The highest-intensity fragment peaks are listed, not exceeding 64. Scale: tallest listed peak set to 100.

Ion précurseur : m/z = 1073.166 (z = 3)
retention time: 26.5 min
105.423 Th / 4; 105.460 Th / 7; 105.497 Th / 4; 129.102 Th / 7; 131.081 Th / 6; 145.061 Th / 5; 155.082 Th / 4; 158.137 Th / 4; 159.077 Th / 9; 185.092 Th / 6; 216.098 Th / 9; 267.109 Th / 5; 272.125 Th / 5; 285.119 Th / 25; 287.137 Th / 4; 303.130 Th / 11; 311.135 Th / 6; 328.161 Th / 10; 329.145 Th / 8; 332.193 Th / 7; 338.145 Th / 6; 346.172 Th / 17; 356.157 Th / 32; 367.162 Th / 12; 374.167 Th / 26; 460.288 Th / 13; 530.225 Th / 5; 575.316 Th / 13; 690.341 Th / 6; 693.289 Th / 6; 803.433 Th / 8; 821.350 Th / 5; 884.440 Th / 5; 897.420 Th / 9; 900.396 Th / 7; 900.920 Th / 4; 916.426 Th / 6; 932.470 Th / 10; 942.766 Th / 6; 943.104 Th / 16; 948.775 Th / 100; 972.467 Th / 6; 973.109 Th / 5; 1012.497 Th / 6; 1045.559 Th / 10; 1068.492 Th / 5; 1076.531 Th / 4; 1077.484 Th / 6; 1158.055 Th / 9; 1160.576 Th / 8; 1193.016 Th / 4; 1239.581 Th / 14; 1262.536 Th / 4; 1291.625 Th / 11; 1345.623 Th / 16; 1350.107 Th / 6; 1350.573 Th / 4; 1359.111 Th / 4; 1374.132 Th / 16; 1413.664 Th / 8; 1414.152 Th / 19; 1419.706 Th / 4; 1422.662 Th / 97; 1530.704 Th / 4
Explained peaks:
  1422.662 y24(2+)
  356.157 b5-H2O
  374.167 b5
  285.119 b4-H2O
  1414.152 y24-NH3(2+)
  346.172 a5
  1345.623 y22(2+)
  1374.132 y23(2+)
  1239.581 y20(2+)
  460.288 y4
  575.316 y5
  367.162 int. PGPD
  303.130 b4
  1291.625 y11
  1045.559 y9
  328.161 int. QQA
  932.470 y8
  1158.055 y19(2+)
  159.077 b2
  216.098 int. ASG
  1160.576 y10
  1413.664 y24-H2O(2+)
  803.433 y7
  332.193 y3
  129.102 y1-H2O
  131.081 a2
  690.341 y6
  693.289 int. PGPDYY
  1012.497 y17(2+)
  530.225 int. PGPDY
  145.061 int. SG
  884.440 y15(2+)
  1419.706 y12
  1076.531 y18(2+)
  287.137 int. ASGA
  155.082 int. PG
First choice: SASGAPGPDYYQQQANYKMDIELDDKNAK (very high, 98%)
Matched intensity: 65%; Bond coverage: 20 of 28; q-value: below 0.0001; From protein: Putative aminopeptidase (Celly_0601, F0RAP3); Location: 53-81; Organism: Cellulophaga lytica; Neutral mass: 3216.476 Da

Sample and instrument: The study covers Cellulophaga lytica and Pseudosulfitobacter pseudonitzschiae. Recorded for this sample: material: cells from agar colonies; medium: RMAR agar (1.2% agar). For digestion, trypsin was used. Fragmentation by HCD; spectra measured on Orbitrap Exploris 480.